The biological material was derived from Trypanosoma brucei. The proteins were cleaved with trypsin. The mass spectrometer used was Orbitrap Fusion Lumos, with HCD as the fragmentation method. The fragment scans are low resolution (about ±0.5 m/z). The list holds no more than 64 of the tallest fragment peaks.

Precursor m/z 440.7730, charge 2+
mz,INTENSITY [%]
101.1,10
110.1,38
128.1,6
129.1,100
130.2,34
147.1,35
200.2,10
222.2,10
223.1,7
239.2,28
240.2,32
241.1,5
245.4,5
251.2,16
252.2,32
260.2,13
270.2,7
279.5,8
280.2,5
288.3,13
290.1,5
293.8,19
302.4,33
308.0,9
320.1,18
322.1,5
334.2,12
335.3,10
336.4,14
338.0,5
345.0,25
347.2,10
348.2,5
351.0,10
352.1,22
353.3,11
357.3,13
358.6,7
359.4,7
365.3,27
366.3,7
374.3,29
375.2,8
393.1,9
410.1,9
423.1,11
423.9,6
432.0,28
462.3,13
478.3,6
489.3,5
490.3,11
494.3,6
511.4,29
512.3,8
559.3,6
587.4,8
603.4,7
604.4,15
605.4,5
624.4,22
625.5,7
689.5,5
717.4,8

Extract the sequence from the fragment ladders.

The precursor's neutral mass is 879.531 Da, given m/z 440.7730 and charge 2+.

The y series goes from the C-terminus, and its starting value is water plus a proton (19.018):
y1 147.1: +128.1 = K/Q
y2 260.2: +113.1 = L/I
y3 374.3: +114.1 = N
y4 511.4: +137.1 = H
y5 624.4: +113.0 = L/I
Last y ion to whole peptide (MH+): 256.1 = tentatively K/Q + K/Q

From these steps alone: <gap 256.1>LHNL(K/Q). L stands for leucine or isoleucine, which have the same mass.

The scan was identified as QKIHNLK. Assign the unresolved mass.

256.1 = QK (calculated 256.154)
Peptide mass: 879.529 Da (calculated).

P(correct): 99%
Assigned peaks: [(147.1, "y1"), (260.2, "y2"), (374.3, "y3"), (511.4, "y4"), (624.4, "y5"), (129.1, "y1-H2O"), (357.3, "y3-NH3"), (494.3, "y4-NH3"), (239.2, "b2-H2O"), (240.2, "b2-NH3"), (489.3, "b4-H2O"), (490.3, "b4-NH3"), (603.4, "b5-H2O"), (604.4, "b5-NH3"), (717.4, "b6-NH3"), (101.1, "a1"), (432.0, "parent-H2O++"), (110.1, "Imm-H"), (375.2, "y3 isotope"), (512.3, "y4 isotope"), (605.4, "b5-NH3 isotope"), (625.5, "y5 isotope")]